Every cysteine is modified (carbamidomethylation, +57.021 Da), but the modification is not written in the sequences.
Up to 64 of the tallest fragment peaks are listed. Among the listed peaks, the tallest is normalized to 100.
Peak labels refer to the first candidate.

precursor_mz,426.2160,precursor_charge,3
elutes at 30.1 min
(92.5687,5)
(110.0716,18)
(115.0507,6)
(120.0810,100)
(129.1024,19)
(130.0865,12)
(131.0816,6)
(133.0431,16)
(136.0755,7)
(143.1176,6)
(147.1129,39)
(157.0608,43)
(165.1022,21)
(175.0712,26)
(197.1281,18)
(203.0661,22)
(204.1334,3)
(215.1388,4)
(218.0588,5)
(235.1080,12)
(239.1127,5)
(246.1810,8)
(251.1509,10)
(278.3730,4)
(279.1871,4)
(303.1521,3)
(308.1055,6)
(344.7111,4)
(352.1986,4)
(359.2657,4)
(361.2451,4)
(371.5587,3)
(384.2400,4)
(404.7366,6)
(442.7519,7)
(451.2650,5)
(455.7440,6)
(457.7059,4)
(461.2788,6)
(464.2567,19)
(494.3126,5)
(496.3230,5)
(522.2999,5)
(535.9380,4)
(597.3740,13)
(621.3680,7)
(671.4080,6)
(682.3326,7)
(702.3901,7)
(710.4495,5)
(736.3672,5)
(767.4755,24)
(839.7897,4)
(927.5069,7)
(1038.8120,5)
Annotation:
120.08,imm(F)
147.11,y1
175.07,a2
767.48,y7
203.07,b2
464.26,y8^2
129.10,y1-H2O
197.13,internal LT-H2O
110.07,imm(H)
133.04,imm(C(cam))
597.37,y5
130.09,y1-NH3
251.15,internal HL
246.18,y2
927.51,y8
455.74,y8-NH3^2
308.11,internal FC
451.27,internal THLV
710.45,y6
239.11,internal TH
218.06,internal CG
496.32,y4
352.20,internal LTH
215.14,internal LT
359.27,y3
384.24,y7^2
Putative IDs:
#1 SDFCGLTHLVK (confidence 0.99)
PTMs: only the fixed ones
Elemental formula: C56H89N15O17S
Monoisotopic mass: 1275.6282 Da
Precursor error: -1.6 ppm
Backbone bonds with an ion: 9 of 10
Protein: Leucine-rich repeat-containing protein 59 (LRRC59, Q96AG4)
Observed mass: 1275.626 Da

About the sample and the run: The biological source of the sample is Homo sapiens. Sample details: run type: fraction series; strain: Hep3B; material: cells; health: hepatocellular carcinoma; method: Q Exactive, data-dependent LC-MS/MS; fraction: fraction 9. The spectra were recorded with HCD fragmentation.